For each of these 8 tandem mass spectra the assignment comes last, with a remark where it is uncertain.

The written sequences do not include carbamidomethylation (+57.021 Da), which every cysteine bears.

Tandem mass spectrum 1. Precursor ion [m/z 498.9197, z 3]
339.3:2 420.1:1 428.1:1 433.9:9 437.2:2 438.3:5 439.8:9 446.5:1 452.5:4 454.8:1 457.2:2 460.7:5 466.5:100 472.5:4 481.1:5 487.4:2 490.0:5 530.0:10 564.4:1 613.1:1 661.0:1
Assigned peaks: -
Best hit: unidentified

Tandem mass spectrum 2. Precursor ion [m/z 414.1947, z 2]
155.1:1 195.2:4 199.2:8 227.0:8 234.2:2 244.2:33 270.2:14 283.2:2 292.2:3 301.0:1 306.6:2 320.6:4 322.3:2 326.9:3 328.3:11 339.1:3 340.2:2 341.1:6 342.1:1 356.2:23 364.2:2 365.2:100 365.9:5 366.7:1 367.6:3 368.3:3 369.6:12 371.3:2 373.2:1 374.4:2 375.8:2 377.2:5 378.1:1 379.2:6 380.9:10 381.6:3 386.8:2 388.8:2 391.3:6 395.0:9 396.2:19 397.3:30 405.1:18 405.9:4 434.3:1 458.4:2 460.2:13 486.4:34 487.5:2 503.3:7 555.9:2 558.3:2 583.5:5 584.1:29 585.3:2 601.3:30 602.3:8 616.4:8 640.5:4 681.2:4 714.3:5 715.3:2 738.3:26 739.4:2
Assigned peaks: [(244.2, "y3 +PGA"), (391.3, "y4 +F"), (270.2, "b2 +RL"), (738.3, "b6"), (369.6, "b6²⁺"), (460.2, "y5-H3PO4"), (339.1, "b3-H3PO4"), (486.4, "b4-H3PO4"), (583.5, "b5-H3PO4"), (292.2, "b5-H3PO4²⁺"), (640.5, "b6-H3PO4"), (365.2, "prec-H3PO4²⁺"), (405.1, "prec-H2O²⁺"), (487.5, "b4-H3PO4+i"), (739.4, "b6+i")]
Best hit: RLS[Phospho]FPGA, 70%

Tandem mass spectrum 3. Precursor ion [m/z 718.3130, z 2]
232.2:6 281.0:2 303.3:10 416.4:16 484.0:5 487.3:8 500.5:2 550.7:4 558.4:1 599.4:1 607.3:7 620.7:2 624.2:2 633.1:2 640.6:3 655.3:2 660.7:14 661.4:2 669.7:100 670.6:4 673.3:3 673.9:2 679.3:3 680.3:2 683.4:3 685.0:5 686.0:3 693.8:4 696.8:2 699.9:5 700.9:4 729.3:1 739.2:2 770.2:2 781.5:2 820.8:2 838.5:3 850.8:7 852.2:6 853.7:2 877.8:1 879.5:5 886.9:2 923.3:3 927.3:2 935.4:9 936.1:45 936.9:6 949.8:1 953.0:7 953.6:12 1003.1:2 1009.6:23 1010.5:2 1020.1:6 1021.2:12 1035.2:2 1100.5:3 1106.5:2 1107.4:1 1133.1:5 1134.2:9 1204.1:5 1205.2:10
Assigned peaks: [(303.3, "y2 +QR"), (487.3, "y4 +SP"), (679.3, "b5-H2O"), (669.7, "prec-H3PO4²⁺")]
Best hit: [Acetyl]-M[Oxidation]GFRFT[Phospho]ASPQR, 35%; else [Acetyl]-M[Oxidation]GFRFTAS[Phospho]PQR, 10%
Localization is not certain.

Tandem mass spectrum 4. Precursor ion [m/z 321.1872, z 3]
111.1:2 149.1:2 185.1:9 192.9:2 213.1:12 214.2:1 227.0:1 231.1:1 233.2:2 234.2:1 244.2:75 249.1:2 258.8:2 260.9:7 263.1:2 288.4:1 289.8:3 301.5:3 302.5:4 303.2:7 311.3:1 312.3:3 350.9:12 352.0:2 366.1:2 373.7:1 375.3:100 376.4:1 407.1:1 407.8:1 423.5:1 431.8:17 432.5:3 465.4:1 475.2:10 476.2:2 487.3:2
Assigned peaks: [(244.2, "y2 +PK"), (487.3, "y4 +SR"), (375.3, "y6²⁺ +FD"), (431.8, "y7²⁺ +L"), (213.1, "b2 +VL"), (475.2, "b4 +FD"), (350.9, "b6-H2O²⁺"), (185.1, "a2"), (476.2, "b4+i")]
Best hit: VLFDSRPK, 85%
Molecular formula: C44H72N12O12; Explained intensity: 79%

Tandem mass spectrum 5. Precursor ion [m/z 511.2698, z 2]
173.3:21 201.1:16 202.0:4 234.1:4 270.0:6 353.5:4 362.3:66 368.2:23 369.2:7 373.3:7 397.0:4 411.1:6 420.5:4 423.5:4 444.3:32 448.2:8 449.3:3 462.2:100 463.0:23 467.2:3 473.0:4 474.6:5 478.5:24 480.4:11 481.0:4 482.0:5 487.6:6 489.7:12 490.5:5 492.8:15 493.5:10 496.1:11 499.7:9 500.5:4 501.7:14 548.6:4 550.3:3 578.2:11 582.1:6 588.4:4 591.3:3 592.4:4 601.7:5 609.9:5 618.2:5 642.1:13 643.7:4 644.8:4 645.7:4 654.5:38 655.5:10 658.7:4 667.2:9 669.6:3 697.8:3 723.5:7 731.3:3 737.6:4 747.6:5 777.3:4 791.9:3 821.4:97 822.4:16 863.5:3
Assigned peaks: [(234.1, "y2 +SK"), (444.3, "y4 +PL"), (654.5, "y6 +PL"), (821.4, "y7 +S[Phospho]"), (201.1, "b2 +SI"), (368.2, "b3 +S[Phospho]"), (578.2, "b5 +PL"), (723.5, "y7-H3PO4"), (362.3, "y7-H3PO4²⁺"), (480.4, "b5-H3PO4"), (777.3, "b8-H3PO4"), (173.3, "a2"), (462.2, "prec-H3PO4²⁺"), (369.2, "b3+i"), (655.5, "y6+i"), (822.4, "y7+i")]
Best hit: SIS[Phospho]PLPLSK, 75%

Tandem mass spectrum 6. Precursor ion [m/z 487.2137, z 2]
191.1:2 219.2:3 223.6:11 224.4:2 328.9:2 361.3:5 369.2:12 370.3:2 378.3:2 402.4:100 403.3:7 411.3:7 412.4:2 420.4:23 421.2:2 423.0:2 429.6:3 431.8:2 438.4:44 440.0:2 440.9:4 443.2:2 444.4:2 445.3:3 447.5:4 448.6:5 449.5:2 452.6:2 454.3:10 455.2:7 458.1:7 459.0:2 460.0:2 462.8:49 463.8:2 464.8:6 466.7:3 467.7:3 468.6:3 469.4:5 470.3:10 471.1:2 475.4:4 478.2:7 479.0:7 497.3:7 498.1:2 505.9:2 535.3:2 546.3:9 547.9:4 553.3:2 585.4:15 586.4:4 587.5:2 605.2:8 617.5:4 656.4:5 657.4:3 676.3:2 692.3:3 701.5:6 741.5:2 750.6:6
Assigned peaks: -
Best hit: not identified

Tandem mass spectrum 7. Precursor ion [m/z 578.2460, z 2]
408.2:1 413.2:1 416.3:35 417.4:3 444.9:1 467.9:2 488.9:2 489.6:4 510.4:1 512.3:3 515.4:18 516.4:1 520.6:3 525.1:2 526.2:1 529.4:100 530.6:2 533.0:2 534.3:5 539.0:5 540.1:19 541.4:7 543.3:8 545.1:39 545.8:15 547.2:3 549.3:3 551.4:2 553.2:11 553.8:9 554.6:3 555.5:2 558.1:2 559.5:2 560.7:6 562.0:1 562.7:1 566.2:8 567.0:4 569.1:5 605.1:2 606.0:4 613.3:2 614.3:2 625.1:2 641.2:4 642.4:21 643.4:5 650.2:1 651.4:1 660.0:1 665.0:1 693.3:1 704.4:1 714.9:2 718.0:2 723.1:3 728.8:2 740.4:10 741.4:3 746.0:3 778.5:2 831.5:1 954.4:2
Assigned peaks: [(416.3, "y4"), (515.4, "y5 +V"), (614.3, "y6 +V"), (641.2, "b5"), (740.4, "b6 +V"), (543.3, "b5-H3PO4"), (642.4, "b6-H3PO4"), (529.4, "prec-H3PO4²⁺"), (417.4, "y4+i"), (516.4, "y5+i"), (643.4, "b6-H3PO4+i"), (741.4, "b6+i")]
Best hit: MS[Phospho]ENVVPSGR, 60%

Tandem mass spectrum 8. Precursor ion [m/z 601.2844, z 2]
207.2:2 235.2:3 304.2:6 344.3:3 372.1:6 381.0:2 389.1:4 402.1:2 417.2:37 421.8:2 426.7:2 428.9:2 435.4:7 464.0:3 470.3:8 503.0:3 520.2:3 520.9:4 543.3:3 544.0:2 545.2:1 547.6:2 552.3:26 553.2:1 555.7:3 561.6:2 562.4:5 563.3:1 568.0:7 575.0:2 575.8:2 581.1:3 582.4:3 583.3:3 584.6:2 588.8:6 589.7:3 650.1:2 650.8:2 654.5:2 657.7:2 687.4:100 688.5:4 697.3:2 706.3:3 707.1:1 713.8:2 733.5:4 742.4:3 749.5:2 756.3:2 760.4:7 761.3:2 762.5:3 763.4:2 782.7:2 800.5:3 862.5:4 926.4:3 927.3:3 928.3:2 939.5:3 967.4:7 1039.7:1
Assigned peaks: [(687.4, "y6"), (344.3, "y6²⁺"), (967.4, "y8 +S[Phospho]I"), (235.2, "b2 +SF"), (304.2, "b3-H3PO4"), (417.2, "b4-H3PO4"), (207.2, "a2"), (552.3, "prec-H3PO4²⁺"), (688.5, "y6+i")]
Best hit: SFS[Phospho]IPTSNLR, 40%

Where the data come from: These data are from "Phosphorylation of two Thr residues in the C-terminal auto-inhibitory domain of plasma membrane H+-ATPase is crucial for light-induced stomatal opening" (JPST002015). The specimen is from Arabidopsis thaliana. Proteins were digested with trypsin. Spectrometer: LTQ Orbitrap. Fragment tolerance: 0.5 m/z.